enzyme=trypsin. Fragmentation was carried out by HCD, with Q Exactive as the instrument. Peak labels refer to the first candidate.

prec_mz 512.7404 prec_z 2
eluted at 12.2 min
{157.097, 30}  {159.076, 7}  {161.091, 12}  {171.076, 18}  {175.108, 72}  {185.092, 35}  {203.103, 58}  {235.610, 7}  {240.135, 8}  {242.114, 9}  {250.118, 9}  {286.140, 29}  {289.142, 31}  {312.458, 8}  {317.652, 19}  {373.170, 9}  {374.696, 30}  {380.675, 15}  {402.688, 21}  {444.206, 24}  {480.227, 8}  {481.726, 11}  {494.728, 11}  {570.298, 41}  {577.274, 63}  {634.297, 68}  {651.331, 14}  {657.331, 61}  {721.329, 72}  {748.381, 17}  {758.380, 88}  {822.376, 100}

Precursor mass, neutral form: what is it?
1023.466 Da, from (m/z − 1.00728) × 2.

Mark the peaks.
822.376 is y8; 758.380 is y8-CH4SO; 175.108 is a2; 721.329 is y7; 634.297 is y6; 577.274 is y5; 657.331 is y7-CH4SO; 203.103 is b2; 570.298 is y6-CH4SO; 185.092 is b2-H2O; 289.142 is y5++; 286.140 is b3-H2O; 402.688 is y8-H2O++; 317.652 is y6++; 373.170 is b4-H2O; 242.114 is internal SGP; 480.227 is y4; 159.076 is internal GT

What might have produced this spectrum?
TTTSGPGTM[+15.9949]R, high

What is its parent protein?
Ferredoxin oxidoreductase alpha subunit (forA1, O67254), residues 106 to 115.

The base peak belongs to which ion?
The peak at m/z 822.376 comes from y8, that is, the last 8 residues (TSGPGTMR), charge 1+.

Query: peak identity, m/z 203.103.
At m/z 203.103 the ion is b2, which denotes the first 2 residues (TT), charge 1+.

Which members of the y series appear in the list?
y4, y5, y6, y7 and y8.